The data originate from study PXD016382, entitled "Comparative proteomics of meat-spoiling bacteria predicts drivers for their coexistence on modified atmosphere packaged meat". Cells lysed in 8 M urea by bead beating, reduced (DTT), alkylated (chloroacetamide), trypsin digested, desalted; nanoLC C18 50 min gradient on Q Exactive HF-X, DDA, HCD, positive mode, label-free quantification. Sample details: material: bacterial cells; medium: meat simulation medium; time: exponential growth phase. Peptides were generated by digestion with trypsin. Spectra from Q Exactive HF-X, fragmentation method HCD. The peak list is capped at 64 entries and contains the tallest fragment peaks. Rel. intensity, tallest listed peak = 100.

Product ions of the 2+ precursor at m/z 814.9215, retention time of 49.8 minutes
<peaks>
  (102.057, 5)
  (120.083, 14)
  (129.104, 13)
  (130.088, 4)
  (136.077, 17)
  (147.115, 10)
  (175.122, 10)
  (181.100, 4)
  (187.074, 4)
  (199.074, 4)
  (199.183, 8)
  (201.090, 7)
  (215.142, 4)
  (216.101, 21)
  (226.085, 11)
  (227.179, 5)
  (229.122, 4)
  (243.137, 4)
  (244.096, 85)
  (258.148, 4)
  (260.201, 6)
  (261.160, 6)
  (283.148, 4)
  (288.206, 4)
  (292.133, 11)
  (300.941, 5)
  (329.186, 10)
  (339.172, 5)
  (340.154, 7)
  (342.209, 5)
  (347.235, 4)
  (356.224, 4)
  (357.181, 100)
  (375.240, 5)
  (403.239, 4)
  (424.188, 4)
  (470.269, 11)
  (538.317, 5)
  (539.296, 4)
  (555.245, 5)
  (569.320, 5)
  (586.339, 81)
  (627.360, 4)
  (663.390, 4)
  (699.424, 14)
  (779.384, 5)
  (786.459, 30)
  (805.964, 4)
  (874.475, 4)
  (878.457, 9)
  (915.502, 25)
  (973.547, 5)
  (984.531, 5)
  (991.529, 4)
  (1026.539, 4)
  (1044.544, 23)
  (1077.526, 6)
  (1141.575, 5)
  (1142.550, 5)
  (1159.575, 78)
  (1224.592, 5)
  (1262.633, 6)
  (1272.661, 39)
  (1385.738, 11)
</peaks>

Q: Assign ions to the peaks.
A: y1 (175.122); y2 (288.206); y3 (375.240); y5 (586.339); y6 (699.424); y7 (786.459); y8 (915.502); y9 (1044.544); y10 (1159.575); y11 (1272.661); y12 (1385.738); b2 (244.096); b3 (357.181); b4 (470.269); y9-H2O (1026.539); y10-NH3 (1142.550); b2-H2O (226.085); b3-H2O (339.172); b3-NH3 (340.154); a2 (216.101); a3 (329.186); int(LI-CO) (199.183); int(EL-CO) (215.142); int(LI) (227.179); int(ID) (229.122); int(EL) (243.137); int(LID) (342.209); int(ELI) (356.224); E immonium (102.057)

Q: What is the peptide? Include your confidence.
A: NELIDEESLPNSLR (prob. 99%)

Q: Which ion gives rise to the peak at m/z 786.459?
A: The peak at m/z 786.459 is y7: the last 7 residues (SLPNSLR), charge 1+.

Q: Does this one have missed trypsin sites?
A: No site was missed.

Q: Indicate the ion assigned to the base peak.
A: m/z 357.181 is labelled b3, which refers to the first 3 residues (NEL), charge 1+.